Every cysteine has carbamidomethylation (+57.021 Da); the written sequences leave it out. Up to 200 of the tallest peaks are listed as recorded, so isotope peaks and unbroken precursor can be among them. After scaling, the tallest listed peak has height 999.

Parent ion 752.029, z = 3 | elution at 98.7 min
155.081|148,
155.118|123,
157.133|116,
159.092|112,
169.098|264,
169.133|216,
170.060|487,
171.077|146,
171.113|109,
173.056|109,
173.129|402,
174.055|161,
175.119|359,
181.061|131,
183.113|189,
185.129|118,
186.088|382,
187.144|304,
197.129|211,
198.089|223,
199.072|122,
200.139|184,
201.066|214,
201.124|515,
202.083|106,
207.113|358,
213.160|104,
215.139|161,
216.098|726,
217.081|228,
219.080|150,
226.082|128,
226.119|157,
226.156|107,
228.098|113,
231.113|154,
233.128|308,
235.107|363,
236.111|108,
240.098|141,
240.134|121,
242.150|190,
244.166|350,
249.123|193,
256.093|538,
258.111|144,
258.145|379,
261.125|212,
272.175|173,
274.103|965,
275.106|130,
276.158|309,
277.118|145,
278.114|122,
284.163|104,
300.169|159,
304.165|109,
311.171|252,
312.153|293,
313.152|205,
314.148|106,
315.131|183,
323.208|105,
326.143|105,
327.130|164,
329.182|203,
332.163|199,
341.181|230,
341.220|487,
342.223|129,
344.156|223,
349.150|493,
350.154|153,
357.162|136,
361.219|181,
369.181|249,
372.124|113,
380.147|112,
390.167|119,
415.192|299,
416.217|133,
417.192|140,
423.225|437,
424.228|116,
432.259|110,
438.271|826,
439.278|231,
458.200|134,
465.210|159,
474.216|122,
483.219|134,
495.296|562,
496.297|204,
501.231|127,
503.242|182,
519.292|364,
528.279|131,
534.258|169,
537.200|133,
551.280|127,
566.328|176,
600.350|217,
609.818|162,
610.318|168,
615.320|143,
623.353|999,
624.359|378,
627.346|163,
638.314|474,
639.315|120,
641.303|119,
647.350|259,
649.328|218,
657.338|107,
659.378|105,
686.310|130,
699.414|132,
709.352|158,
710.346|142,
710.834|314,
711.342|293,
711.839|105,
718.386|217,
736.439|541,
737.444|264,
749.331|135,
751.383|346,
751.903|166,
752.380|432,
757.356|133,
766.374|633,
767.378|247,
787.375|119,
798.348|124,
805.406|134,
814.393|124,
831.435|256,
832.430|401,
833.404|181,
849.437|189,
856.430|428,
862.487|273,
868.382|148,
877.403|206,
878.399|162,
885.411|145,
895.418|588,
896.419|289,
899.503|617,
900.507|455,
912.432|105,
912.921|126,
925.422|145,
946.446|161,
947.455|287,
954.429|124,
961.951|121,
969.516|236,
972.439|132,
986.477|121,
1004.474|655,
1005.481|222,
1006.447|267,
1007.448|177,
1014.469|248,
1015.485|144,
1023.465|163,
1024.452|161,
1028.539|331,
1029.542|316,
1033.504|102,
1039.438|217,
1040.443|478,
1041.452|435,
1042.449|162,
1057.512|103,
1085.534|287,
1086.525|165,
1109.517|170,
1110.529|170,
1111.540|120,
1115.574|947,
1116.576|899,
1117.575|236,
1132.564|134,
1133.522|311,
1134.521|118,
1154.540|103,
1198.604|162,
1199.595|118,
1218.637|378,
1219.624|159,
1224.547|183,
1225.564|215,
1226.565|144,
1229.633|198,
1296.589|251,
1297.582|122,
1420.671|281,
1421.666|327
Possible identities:
1. TNQAIVIAM[Oxidation]YEGDNAQSASVR: 99%
Modifications: oxidation on M9; Explained intensity: 13%; Protein match: Profilin-2 (pfn-2, Q20025); Taxon: Caenorhabditis elegans; Precursor neutral mass: 2253.065 Da; Residues the ladder does not order: T1-N2, I7-M9, S19-V20
Identified fragments: b2 at 216.098, y10 at 1004.474, y8 at 832.430, y5 at 519.292, y1 at 175.119, y11 at 1133.522, b4 at 415.192, y9 at 947.455, y6 at 647.350, y12 at 1296.589, b2-H2O at 198.089, b3 at 344.156, y10+i at 1005.481, y7 at 718.386, y3 at 361.219, b6-NH3 at 610.318, b3-NH3 at 327.130, b6 at 627.346, b5 at 528.279, b2-NH3 at 199.072, y12+i at 1297.582, y10-H2O at 986.477, y11+i at 1134.521, y4 at 432.259, b3-H2O at 326.143
Likely co-fragmented peptide: GDTLSEYIGAGPPPK, charge 2, m/z 751.38; its peaks: b2 at 173.056, y2 at 244.166, b3 at 274.103, y3 at 341.220, y4 at 438.271, y5 at 495.296, y6 at 566.328, y7 at 623.353, y8 at 736.439, y9 at 899.503, y10 at 1028.539, y11 at 1115.574

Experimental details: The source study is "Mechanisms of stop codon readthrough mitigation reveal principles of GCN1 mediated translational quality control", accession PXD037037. The study covers Caenorhabditis elegans and Homo sapiens. Protein cleavage by trypsin. Mass spectrometer Q Exactive HF, fragmentation HCD.